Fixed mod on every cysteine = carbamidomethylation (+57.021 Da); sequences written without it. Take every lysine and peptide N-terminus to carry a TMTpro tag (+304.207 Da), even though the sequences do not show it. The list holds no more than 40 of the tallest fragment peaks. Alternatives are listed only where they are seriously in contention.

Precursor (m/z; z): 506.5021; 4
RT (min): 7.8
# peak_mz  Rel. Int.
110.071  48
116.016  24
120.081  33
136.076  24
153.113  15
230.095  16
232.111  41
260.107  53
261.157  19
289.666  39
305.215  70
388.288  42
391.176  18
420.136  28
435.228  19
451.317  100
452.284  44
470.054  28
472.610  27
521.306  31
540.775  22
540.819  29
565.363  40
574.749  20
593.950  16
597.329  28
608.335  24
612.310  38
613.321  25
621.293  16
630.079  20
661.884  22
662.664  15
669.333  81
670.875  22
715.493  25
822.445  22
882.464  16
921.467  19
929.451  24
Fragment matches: 451.317 = y1 | 565.363 = y2 | 822.445 = y4 | 621.293 = y7++ | 452.284 = b1 | 612.310 = b2 | 669.333 = b3 | 420.136 = int CVC | 120.081 = Imm-F | 305.215 = tag ion
Matches:
#1 FCGLCVCPCNK, probability 0.99
PTMs: only the fixed ones | Calculated mass: 2021.9805 Da | Explained intensity: 38% | Cleavages seen: 7 of 10 | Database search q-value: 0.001 | Organism: Homo sapiens | Measured neutral mass: 2021.979 Da | Residues whose order the peaks leave open: C5-C7, P8-C9

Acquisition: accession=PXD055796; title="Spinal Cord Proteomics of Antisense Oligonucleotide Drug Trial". Sample from Homo sapiens. Protein cleavage by trypsin. Acquired on Orbitrap Astral with HCD.